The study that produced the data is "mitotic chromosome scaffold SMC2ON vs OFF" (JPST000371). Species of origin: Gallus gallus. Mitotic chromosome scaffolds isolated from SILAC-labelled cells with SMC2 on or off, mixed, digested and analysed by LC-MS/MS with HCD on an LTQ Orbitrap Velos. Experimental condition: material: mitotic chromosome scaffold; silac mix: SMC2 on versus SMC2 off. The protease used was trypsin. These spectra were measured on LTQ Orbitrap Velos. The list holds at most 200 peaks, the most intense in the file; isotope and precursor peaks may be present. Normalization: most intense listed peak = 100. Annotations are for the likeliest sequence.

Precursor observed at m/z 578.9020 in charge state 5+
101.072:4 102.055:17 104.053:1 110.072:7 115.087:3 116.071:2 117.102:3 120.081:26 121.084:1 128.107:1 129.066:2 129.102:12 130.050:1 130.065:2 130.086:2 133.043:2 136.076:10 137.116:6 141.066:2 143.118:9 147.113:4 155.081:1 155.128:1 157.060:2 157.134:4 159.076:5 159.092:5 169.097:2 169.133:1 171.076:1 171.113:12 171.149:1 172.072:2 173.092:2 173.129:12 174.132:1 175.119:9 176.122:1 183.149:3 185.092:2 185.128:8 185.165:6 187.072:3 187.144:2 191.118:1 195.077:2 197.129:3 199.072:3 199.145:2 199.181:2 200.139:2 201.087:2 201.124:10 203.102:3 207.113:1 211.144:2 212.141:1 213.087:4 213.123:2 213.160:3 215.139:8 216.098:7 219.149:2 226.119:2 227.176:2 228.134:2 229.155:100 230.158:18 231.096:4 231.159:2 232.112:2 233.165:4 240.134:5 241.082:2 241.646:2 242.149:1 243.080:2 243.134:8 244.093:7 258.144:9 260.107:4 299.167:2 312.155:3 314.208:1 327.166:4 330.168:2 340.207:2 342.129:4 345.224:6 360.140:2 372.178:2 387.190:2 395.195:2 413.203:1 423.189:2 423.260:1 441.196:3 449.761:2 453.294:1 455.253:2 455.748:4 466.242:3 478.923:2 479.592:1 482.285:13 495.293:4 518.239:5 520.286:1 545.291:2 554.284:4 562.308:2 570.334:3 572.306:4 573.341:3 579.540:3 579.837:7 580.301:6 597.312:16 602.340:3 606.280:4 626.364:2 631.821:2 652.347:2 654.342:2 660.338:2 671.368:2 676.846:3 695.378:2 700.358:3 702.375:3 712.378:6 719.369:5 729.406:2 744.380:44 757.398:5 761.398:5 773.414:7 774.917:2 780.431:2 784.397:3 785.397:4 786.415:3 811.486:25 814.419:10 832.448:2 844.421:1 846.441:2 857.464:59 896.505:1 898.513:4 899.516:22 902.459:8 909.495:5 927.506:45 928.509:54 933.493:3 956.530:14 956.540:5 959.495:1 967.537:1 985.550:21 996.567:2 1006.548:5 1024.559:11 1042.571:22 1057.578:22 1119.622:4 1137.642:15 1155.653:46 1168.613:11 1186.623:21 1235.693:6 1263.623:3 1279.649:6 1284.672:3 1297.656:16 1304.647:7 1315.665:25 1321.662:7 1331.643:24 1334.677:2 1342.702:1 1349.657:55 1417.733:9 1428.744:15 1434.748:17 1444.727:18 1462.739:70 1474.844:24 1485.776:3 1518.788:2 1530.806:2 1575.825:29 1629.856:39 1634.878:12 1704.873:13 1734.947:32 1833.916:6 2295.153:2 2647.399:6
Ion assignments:
102.055 → imm(E)
110.072 → imm(H)
120.081 → imm(F)
121.084 → imm(F) isotope
175.119 → y1
176.122 → y1 isotope
216.098 → a2
240.134 → internal VTG-H2O
241.646 → y4^2
242.149 → y4^2 isotope
244.093 → b2
258.144 → internal VTG
312.155 → internal EVT-H2O
314.208 → internal SLL
330.168 → internal EVT
342.129 → internal EET-H2O
345.224 → y3
360.140 → internal EET
372.178 → internal LEE
387.190 → internal EVTG
482.285 → y4
520.286 → y9-H2O^2
597.312 → y5
631.821 → b11^2
654.342 → internal PENSLL
744.380 → y6
844.421 → b15-NH3^2
857.464 → y7
956.530 → y8
1057.578 → y9
1168.613 → y10-H2O
1186.623 → y10
1297.656 → y11-H2O
1315.665 → y11
1321.662 → a12
1331.643 → b12-H2O
1349.657 → b12
1428.744 → y12
1434.748 → a13
1444.727 → b13-H2O
1462.739 → b13
1575.825 → b14
1704.873 → b15
1833.916 → b16
2647.399 → y23
Candidate: (+57.02)-GEVTGHKRPENSLLEETVLFDHAVR (prob. 0.70)